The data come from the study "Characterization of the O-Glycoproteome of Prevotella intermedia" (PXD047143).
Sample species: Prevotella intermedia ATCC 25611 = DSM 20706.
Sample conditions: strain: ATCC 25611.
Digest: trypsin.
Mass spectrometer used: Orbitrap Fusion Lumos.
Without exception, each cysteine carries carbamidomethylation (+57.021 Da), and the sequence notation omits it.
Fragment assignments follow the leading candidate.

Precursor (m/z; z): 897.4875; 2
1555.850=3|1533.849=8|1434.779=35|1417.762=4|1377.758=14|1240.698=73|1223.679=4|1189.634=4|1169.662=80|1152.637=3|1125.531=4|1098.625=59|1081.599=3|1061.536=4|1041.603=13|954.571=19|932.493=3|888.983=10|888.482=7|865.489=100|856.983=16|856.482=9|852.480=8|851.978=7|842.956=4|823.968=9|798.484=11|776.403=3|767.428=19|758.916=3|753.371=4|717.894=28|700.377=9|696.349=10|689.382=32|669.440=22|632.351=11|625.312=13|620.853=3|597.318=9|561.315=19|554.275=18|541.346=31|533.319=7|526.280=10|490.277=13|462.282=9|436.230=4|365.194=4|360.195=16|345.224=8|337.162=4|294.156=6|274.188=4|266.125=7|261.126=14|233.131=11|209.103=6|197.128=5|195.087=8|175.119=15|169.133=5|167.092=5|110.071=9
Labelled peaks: 175.119 is y1 +R, 274.188 is y2 +V, 345.224 is y3 +A, 541.346 is y5 +PV, 669.440 is y6 +K, 798.484 is y7 +E, 954.571 is y9 +GV, 1041.603 is y10 +S, 1098.625 is y11 +G, 1169.662 is y12 +A, 1240.698 is y13 +A, 620.853 is y13++, 1377.758 is y14 +H, 689.382 is y14++, 1434.779 is y15 +G, 717.894 is y15++, 1533.849 is y16 +V, 767.428 is y16++, 823.968 is y17++ +L, 261.126 is b2 +M[Oxidation]L, 360.195 is b3 +V, 554.275 is b5 +GH, 625.312 is b6 +A, 696.349 is b7 +A, 753.371 is b8 +G, 1125.531 is b12, 1081.599 is y11-NH3, 1152.637 is y12-NH3, 1223.679 is y13-NH3, 1417.762 is y15-NH3, 758.916 is y16-NH3++, 197.128 is b2-CH4SO, 490.277 is b5-CH4SO, 561.315 is b6-CH4SO, 632.351 is b7-CH4SO, 776.403 is b9-CH4SO, 932.493 is b11-CH4SO, 1061.536 is b12-CH4SO, 1189.634 is b13-CH4SO, 1555.850 is b17-CH4SO, 233.131 is a2, 526.280 is a5, 597.318 is a6, 865.489 is parent-CH4SO++, 888.482 is parent-H2O++, 167.092 is internal-GH-CO, 195.087 is internal-GH, 209.103 is internal-HA, 266.125 is internal-GHA, 294.156 is internal-VGH, 337.162 is internal-GHAA, 365.194 is internal-VGHA, 110.071 is Imm-H, 888.983 is parent-H2O++ isotope
Peptide candidates:
* M[Oxidation]LVGHAAGSGVEKPVAVR (0.99)
PTMs: oxidation on M1 | Formula: C77H132N24O23S | Order taken from the database: G10-V11, P14-V15